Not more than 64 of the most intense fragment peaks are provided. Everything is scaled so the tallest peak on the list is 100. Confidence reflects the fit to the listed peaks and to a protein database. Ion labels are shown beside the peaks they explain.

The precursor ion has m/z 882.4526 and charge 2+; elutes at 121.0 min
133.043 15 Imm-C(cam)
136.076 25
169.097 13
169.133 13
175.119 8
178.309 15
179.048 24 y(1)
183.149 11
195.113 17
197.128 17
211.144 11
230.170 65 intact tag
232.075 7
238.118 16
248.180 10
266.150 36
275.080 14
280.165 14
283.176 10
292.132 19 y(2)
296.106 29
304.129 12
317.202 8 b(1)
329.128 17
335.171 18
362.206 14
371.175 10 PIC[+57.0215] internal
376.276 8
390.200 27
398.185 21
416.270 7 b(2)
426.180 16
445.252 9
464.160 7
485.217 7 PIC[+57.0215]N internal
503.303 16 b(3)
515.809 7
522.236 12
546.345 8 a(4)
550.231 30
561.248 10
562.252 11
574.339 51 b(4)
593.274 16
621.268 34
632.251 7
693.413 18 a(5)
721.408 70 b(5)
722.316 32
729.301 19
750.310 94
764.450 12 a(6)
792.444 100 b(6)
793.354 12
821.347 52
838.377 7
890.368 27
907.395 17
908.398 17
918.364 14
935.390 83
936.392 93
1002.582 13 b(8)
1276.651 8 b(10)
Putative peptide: [+229.1629]-SVSAFAPIC[+57.0215]NPVLC[+57.0215]
Estimated probability: 0.99
Elemental formula: C75[13C]4H127N18[15N]O22S2 | Precursor error: -2.4 ppm | Intensity explained: 31% | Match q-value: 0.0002 | Source protein: S-formylglutathione hydrolase (Esd, Q9R0P3) | Residues: 168-181 | Protein's organism: Mus musculus | Order not shown by the fragments: P7-I8, C9-N10, P11-V12

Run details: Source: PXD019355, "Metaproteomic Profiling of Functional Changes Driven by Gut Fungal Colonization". Organism of origin: Mus musculus. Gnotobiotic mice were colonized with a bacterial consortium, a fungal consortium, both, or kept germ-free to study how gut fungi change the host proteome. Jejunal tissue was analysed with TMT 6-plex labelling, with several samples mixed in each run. Recorded for this sample: material: jejunal tissue. Digestion was done with trypsin. The mass spectrometer used was Orbitrap Fusion Lumos, with HCD as the fragmentation method.